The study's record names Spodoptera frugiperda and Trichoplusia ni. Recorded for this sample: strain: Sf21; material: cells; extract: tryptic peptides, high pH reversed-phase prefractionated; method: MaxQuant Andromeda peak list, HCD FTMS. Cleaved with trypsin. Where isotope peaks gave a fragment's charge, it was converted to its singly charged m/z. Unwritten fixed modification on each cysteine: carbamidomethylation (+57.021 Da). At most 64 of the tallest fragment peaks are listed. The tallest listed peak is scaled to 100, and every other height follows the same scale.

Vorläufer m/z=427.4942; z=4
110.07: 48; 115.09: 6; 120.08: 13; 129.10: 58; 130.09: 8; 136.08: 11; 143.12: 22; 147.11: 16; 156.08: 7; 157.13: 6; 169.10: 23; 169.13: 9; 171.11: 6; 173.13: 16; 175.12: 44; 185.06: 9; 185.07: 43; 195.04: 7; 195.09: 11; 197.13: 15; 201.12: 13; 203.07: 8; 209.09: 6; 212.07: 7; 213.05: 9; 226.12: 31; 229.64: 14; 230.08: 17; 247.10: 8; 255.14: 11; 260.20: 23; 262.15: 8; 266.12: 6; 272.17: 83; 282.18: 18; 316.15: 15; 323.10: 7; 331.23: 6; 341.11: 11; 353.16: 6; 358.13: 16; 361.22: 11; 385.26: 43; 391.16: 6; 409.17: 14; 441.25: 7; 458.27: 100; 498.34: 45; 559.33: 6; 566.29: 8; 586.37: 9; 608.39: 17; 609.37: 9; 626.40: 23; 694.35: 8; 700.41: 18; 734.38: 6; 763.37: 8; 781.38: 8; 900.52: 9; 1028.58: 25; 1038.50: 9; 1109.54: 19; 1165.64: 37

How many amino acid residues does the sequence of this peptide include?
Its length is 16 residues.

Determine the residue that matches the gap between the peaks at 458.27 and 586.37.
The match is lysine (K): gap 128.10, residue mass 128.09.

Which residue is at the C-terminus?
R, that is, arginine.

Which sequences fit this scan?
LSDLIHGASINKPVSR
Match confidence: 99%
Alternative assignments: none found

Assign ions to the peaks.
H immonium 110.07
a2 173.13
y1 175.12
b2 201.12
y4++ 229.64
y2 262.15
internal HGA 266.12
b3 316.15
internal HGAS 353.16
y3 361.22
y4-NH3 441.25
y4 458.27
y5 586.37
y6 700.41
y8 900.52
y10 1028.58
y11 1165.64

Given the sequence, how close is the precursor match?
From the calculated m/z, 427.4942, an error of +0.1 ppm follows.